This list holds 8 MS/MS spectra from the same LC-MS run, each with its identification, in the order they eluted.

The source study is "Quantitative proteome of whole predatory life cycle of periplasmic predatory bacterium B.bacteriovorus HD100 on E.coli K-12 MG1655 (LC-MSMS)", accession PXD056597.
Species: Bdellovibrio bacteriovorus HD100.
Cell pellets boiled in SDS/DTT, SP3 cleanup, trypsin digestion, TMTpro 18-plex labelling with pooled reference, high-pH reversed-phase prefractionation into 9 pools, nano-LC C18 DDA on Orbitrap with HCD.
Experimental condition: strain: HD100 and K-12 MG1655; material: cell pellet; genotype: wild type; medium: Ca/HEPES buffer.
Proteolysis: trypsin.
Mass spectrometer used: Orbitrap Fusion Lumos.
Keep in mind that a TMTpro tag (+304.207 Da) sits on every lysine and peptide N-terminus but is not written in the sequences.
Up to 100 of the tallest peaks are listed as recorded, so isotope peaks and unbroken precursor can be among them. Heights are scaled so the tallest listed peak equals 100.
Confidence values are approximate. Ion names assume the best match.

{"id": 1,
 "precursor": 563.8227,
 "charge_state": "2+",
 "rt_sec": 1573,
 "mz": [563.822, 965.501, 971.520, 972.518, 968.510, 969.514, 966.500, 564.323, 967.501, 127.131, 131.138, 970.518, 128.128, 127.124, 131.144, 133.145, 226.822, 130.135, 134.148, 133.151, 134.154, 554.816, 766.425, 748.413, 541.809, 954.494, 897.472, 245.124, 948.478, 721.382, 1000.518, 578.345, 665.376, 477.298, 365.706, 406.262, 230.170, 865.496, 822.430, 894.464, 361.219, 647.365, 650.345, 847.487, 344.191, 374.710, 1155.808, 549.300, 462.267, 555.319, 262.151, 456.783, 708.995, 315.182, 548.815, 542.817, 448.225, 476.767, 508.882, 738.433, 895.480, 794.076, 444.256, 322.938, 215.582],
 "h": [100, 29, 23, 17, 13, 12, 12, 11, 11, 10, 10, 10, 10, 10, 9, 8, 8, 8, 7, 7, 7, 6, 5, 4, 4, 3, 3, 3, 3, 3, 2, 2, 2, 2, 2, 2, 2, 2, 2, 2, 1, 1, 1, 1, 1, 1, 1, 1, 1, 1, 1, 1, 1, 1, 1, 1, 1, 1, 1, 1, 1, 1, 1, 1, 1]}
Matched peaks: y2 +SR 262.151; y3 +V 361.219; y4 +T 462.267; y5 +S 549.300; y6 +T 650.345; y7 +A 721.382; b1 +T 406.262; b2 +A 477.298; b3 +T 578.345; b4 +S 665.376; b5 +T 766.425; b6 +V 865.496; y2-NH3 245.124; y3-NH3 344.191; y4-H2O 444.256; b4-H2O 647.365; b5-H2O 748.413; b6-H2O 847.487; a5 738.433; prec-H2O(2+) 554.816; prec(2+) 563.822; reporter ion 127.124; reporter ion 127.131; reporter ion 128.128; reporter ion 130.135; reporter ion 131.138; reporter ion 131.144; reporter ion 133.145; reporter ion 133.151; reporter ion 134.148; reporter ion 134.154; prec-H2O(2+) 13C 555.319; prec(2+) 13C 564.323
First choice: TATSTVSR
How sure: almost certain, 99%
Other contenders: nothing close
Error: -0.5 ppm
Bond coverage: 6 of 7
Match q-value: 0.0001
Protein's organism: Bdellovibrio bacteriovorus

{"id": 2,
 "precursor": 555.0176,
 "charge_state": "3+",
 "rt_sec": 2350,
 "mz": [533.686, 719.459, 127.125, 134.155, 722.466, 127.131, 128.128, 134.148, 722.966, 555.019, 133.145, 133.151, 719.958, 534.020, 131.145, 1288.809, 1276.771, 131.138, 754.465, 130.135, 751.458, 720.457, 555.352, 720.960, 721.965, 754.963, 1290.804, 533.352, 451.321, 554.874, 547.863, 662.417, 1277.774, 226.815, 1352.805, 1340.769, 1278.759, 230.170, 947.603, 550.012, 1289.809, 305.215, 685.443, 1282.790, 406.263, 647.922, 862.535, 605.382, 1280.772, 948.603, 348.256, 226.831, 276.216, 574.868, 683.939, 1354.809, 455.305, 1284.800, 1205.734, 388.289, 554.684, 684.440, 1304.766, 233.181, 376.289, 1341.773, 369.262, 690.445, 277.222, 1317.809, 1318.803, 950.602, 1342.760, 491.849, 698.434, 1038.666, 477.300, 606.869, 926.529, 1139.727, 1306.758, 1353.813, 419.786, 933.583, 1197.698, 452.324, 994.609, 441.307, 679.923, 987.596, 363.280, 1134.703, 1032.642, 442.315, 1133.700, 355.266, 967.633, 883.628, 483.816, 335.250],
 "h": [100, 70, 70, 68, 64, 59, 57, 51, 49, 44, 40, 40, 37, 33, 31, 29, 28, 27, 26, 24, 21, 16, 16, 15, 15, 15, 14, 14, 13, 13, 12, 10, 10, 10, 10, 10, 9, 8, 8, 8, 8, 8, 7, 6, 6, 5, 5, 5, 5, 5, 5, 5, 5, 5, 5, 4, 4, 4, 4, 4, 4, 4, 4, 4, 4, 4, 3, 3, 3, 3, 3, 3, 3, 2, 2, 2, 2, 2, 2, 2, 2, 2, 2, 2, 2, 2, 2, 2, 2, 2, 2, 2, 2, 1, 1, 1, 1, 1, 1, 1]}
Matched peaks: y1 +K 451.321; y6 926.529; b1(2+) +K 369.262; b2(2+) +T 419.786; b3(2+) +A 455.305; b4(2+) +G 483.816; b6(2+) +M(+15.99)V 606.869; y4-CH4SO 690.445; y6-CH4SO 862.535; prec-CH4SO(3+) 533.686; prec(3+) 555.019; tag ion 305.215; reporter ion 127.125; reporter ion 127.131; reporter ion 128.128; reporter ion 130.135; reporter ion 131.138; reporter ion 131.145; reporter ion 133.145; reporter ion 133.151; reporter ion 134.148; reporter ion 134.155; y1 13C 452.324; prec-CH4SO(3+) 13C 534.020; prec(3+) 13C 555.352
First choice: KTAGM(+15.99)VK
How sure: highly likely, 90%
Other contenders: nothing close
Error: -0.6 ppm
Bond coverage: 5 of 6
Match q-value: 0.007
Protein's organism: Bdellovibrio bacteriovorus

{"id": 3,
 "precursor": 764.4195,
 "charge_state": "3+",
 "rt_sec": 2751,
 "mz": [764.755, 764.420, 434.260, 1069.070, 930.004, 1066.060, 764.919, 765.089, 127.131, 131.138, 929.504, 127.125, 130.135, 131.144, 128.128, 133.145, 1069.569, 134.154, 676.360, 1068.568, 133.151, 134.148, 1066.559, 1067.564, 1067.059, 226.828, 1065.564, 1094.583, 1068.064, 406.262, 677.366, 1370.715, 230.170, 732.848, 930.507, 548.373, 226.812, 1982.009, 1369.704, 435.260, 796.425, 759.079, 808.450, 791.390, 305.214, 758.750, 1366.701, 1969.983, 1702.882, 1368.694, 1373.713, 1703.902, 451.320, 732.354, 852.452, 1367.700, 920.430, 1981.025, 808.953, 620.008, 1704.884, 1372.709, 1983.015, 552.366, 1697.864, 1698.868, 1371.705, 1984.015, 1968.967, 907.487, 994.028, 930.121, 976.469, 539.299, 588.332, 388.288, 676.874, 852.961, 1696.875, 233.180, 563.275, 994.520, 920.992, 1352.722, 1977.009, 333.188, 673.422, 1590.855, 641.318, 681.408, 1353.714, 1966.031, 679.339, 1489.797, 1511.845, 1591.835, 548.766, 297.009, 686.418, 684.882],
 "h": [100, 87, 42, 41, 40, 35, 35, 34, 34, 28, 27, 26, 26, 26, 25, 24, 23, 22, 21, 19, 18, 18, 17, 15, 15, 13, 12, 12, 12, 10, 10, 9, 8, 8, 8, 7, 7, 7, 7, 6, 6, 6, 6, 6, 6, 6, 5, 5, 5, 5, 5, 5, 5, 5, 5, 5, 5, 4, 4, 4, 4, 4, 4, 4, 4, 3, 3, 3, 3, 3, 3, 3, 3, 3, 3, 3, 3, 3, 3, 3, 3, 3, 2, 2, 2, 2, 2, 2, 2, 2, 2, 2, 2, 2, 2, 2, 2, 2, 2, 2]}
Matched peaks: y3 +GTR 333.188; y5 +ET 563.275; y6 +L 676.360; y7 +D 791.390; y8 +E 920.430; y9 +K 1352.722; y9(2+) 676.874; y10 +H 1489.797; y11 +T 1590.855; y12(2+) +L 852.452; y14(3+) +PG 620.008; b1 +E 434.260; b3 +PG 588.332; b7(2+) 686.418; b9(2+) +ED 808.450; b11(2+) +LE 929.504; b11-NH3(2+) 920.992; a1 406.262; prec-NH3(3+) 758.750; prec(3+) 764.420; tag ion 305.214; reporter ion 127.125; reporter ion 127.131; reporter ion 128.128; reporter ion 130.135; reporter ion 131.138; reporter ion 131.144; reporter ion 133.145; reporter ion 133.151; reporter ion 134.148; reporter ion 134.154; b1 13C 435.260; y6 13C 677.366; prec-NH3(3+) 13C 759.079; prec(3+) 13C 764.755; prec(3+) 13C2 765.089; b9(2+) 13C 808.953; y12(2+) 13C 852.961; b11(2+) 13C 930.004; b11(2+) 13C2 930.507; y9 13C 1353.714
First choice: EPGLTHKEDLETGTR
How sure: almost certain, 99%
Other contenders: nothing close
Error: -2.1 ppm
Bond coverage: 11 of 14
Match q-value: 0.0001
Protein's organism: Bdellovibrio bacteriovorus

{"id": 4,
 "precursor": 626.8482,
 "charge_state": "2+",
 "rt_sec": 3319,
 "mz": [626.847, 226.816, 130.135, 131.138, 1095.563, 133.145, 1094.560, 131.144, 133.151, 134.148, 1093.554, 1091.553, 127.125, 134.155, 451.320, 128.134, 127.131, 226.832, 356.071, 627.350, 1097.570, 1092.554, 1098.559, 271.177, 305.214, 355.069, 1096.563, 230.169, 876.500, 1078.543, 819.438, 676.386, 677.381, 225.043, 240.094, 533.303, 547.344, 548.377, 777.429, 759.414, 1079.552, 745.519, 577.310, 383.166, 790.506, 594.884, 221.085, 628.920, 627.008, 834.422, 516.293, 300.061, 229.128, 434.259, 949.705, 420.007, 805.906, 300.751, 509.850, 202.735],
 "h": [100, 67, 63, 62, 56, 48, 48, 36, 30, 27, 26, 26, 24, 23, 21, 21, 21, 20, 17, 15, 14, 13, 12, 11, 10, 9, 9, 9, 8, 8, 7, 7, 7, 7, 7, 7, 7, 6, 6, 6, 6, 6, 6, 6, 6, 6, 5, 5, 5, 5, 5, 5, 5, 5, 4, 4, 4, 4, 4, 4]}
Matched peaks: y5 577.310; y7 +IE 819.438; b1 +E 434.259; b2 +I 547.344; b3 +E 676.386; b4 +T 777.429; b5 +V 876.500; y2-NH3 229.128; b4-H2O 759.414; prec(2+) 626.847; tag ion 305.214; reporter ion 127.125; reporter ion 127.131; reporter ion 128.134; reporter ion 130.135; reporter ion 131.138; reporter ion 131.144; reporter ion 133.145; reporter ion 133.151; reporter ion 134.148; reporter ion 134.155; prec(2+) 13C 627.350
First choice: EIETVMAR
How sure: highly likely, 90%
Other contenders: nothing close
Error: +0.1 ppm
Bond coverage: 5 of 7
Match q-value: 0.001
Protein's organism: Bdellovibrio bacteriovorus

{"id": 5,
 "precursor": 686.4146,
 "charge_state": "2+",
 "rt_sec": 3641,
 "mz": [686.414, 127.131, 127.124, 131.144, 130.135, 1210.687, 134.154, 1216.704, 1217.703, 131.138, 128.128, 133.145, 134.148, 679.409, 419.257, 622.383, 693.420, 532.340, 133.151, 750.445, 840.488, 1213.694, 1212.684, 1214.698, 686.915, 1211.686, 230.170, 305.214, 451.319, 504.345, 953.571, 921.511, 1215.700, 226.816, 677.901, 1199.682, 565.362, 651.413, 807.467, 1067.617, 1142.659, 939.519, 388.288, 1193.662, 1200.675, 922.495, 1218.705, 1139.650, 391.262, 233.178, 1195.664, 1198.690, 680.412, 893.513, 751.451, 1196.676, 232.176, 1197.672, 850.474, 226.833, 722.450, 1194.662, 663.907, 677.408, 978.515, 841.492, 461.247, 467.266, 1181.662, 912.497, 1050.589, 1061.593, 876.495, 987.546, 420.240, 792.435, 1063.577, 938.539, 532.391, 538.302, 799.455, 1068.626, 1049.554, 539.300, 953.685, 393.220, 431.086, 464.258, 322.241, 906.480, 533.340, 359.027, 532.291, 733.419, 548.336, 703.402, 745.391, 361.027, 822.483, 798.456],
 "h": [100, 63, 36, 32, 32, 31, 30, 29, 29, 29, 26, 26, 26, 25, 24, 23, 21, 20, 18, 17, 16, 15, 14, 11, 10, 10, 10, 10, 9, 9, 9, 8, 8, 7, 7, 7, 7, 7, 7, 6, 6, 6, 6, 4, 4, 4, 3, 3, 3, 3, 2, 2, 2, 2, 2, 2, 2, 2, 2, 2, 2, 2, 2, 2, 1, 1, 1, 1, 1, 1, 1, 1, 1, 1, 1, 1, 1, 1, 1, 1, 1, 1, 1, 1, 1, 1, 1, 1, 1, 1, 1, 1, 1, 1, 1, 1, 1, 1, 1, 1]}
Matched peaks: y1 +K 451.319; y2 +N 565.362; y3 +G 622.383; y4 +A 693.420; y5 +F 840.488; y6 +L 953.571; b1 +N 419.257; b2 +L 532.340; b3 +F 679.409; b4 +A 750.445; b5 +G 807.467; b6 +N 921.511; y2-NH3 548.336; b4-NH3 733.419; a1 391.262; a2 504.345; a3 651.413; a4 722.450; a6 893.513; prec-H2O(2+) 677.408; prec-NH3(2+) 677.901; prec(2+) 686.414; tag ion 305.214; reporter ion 127.124; reporter ion 127.131; reporter ion 128.128; reporter ion 130.135; reporter ion 131.138; reporter ion 131.144; reporter ion 133.145; reporter ion 133.151; reporter ion 134.148; reporter ion 134.154; b2 13C 533.340; b3 13C 680.412; prec(2+) 13C 686.915; b4 13C 751.451; y5 13C 841.492
First choice: NLFAGNK
How sure: almost certain, 99%
Other contenders: nothing close
Error: -1.5 ppm
Bond coverage: 6 of 6
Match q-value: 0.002
Protein's organism: Bdellovibrio bacteriovorus

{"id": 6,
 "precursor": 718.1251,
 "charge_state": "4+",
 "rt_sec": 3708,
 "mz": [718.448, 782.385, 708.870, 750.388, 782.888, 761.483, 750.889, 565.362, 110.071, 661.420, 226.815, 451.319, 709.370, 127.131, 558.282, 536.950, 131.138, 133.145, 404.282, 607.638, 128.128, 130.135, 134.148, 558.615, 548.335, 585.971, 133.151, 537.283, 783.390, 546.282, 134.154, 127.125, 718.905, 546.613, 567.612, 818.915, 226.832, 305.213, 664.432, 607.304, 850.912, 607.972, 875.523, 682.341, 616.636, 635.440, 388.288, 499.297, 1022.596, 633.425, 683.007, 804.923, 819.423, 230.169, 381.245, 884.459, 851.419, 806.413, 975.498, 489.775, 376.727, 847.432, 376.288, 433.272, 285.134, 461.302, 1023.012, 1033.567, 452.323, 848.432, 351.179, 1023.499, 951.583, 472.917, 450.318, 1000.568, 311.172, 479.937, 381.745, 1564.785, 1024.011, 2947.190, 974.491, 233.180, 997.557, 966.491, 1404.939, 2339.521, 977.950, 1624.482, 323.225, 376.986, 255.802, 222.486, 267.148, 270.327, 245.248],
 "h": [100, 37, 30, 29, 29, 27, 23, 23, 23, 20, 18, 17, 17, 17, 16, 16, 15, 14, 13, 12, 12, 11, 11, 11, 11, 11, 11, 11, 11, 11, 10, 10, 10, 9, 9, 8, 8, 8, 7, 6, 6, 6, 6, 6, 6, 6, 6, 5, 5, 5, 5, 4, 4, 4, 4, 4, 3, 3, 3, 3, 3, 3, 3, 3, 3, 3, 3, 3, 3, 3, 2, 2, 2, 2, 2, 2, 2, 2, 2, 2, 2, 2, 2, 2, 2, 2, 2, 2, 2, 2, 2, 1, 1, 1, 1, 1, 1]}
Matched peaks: y1 +K 451.319; y2 +N 565.362; y3 +V 664.432; y4 +P 761.483; y4(2+) 381.245; y5 +N 875.523; y6 +F 1022.596; b2 +GH 499.297; b4(2+) +PR 376.727; b6(2+) +PE 489.775; b10(2+) 708.870; b10(3+) 472.917; b11(2+) +M(+15.99) 782.385; b12(2+) +H 850.912; b12(3+) 567.612; b13(3+) +F 616.636; y2-NH3 548.335; y11-NH3 1564.785; internal-HF 285.134; internal-NPV 311.172; H immonium 110.071; tag ion 305.213; reporter ion 127.125; reporter ion 127.131; reporter ion 128.128; reporter ion 130.135; reporter ion 131.138; reporter ion 133.145; reporter ion 133.151; reporter ion 134.148; reporter ion 134.154; y4(2+) 13C 381.745; y1 13C 452.323; b10(2+) 13C 709.370; b11(2+) 13C 782.888; b11(2+) 13C2 783.390; b12(2+) 13C 851.419
First choice: GHPRPEYFAGM(+15.99)HFFNPVNK
How sure: almost certain, 99%
Other contenders: nothing close
Error: -2.3 ppm
Bond coverage: 12 of 18
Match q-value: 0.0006
Protein's organism: Bdellovibrio bacteriovorus

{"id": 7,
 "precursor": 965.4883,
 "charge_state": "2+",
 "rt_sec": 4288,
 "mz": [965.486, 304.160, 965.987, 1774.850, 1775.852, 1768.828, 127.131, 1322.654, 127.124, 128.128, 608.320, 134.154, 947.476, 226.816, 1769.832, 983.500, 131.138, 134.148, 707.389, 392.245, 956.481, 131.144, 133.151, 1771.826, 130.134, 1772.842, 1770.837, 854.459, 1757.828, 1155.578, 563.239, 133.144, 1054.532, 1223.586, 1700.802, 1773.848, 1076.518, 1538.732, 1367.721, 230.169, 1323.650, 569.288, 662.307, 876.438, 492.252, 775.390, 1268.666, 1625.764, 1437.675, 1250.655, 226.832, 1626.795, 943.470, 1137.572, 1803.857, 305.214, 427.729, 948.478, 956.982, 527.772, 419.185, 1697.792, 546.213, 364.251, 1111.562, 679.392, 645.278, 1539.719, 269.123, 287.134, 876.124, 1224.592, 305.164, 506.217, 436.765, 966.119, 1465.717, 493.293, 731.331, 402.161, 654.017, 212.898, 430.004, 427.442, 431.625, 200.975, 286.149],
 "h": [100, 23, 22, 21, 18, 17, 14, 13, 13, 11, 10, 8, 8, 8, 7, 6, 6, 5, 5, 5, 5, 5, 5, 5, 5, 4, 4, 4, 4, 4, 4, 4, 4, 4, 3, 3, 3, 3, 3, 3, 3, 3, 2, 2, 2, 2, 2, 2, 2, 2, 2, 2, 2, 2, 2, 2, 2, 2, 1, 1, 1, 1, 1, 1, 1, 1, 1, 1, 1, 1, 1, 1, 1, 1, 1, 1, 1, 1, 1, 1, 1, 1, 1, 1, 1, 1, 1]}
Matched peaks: y2 +ER 304.160; y3 +D 419.185; y4 +S 506.217; y5 +G 563.239; y6 +V 662.307; y7 +L 775.390; y8 +T 876.438; y9 +A 947.476; y10 +E 1076.518; y11 +F 1223.586; y12 +V 1322.654; y13 +D 1437.675; y14 +T 1538.732; b1 +S 392.245; b2 +T 493.293; b3 +D 608.320; b4 +V 707.389; b5 +F 854.459; b6 +E 983.500; b7 +A 1054.532; b8 +T 1155.578; b9 +L 1268.666; b10 +V 1367.721; b13 +GSD 1626.795; y2-H2O 286.149; y2-NH3 287.134; y3-NH3 402.161; y5-NH3 546.213; y6-NH3 645.278; b8-H2O 1137.572; b9-H2O 1250.655; a1 364.251; a4 679.392; prec-H2O(2+) 956.481; prec(2+) 965.486; tag ion 305.214; reporter ion 127.124; reporter ion 127.131; reporter ion 128.128; reporter ion 130.134; reporter ion 131.138; reporter ion 131.144; reporter ion 133.144; reporter ion 133.151; reporter ion 134.148; reporter ion 134.154; y2 13C 305.164; y9 13C 948.478; prec-H2O(2+) 13C 956.982; prec(2+) 13C 965.987; y11 13C 1224.592; y12 13C 1323.650
First choice: STDVFEATLVGSDER
How sure: almost certain, 99%
Other contenders: nothing close
Error: -1.6 ppm
Bond coverage: 13 of 14
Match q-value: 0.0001
Protein's organism: Bdellovibrio bacteriovorus

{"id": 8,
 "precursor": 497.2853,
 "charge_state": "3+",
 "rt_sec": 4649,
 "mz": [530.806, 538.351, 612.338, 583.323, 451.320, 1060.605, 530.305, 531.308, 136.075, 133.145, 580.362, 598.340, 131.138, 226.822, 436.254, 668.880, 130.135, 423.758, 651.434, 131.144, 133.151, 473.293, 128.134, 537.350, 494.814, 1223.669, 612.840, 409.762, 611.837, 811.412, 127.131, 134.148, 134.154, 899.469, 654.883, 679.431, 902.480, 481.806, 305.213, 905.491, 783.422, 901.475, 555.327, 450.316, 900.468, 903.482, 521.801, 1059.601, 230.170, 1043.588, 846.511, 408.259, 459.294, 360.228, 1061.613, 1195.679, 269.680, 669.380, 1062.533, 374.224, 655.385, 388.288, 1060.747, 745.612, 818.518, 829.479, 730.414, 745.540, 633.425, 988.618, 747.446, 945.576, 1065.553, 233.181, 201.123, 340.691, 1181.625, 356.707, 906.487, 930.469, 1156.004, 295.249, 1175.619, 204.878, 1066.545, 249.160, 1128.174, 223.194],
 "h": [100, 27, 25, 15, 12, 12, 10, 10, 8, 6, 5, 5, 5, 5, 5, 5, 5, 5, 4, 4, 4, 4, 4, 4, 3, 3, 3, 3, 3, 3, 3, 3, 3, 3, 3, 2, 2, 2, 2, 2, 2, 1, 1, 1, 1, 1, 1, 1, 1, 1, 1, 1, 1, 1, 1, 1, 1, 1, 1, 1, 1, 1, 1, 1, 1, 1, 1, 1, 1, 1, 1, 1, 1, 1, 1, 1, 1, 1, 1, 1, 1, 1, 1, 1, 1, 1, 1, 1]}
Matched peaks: y1 +K 451.320; y2 +E 580.362; y3 +V 679.431; b1 +M 436.254; b2 +F 583.323; b4 +PM 811.412; a1 408.259; a2 555.327; a4 783.422; tag ion 305.213; reporter ion 127.131; reporter ion 128.134; reporter ion 130.135; reporter ion 131.138; reporter ion 131.144; reporter ion 133.145; reporter ion 133.151; reporter ion 134.148; reporter ion 134.154
First choice: MFPMVEK
How sure: almost certain, 99%
Other contenders: nothing close
Error: +0.7 ppm
Bond coverage: 5 of 6
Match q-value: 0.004
Protein's organism: Bdellovibrio bacteriovorus
Another precursor seems to contribute: RAQSVVDYLISK (4+), giving y2 538.351; y3 651.434; b4 747.446; b5 846.511; b6 945.576; b7 1060.605; b8 1223.669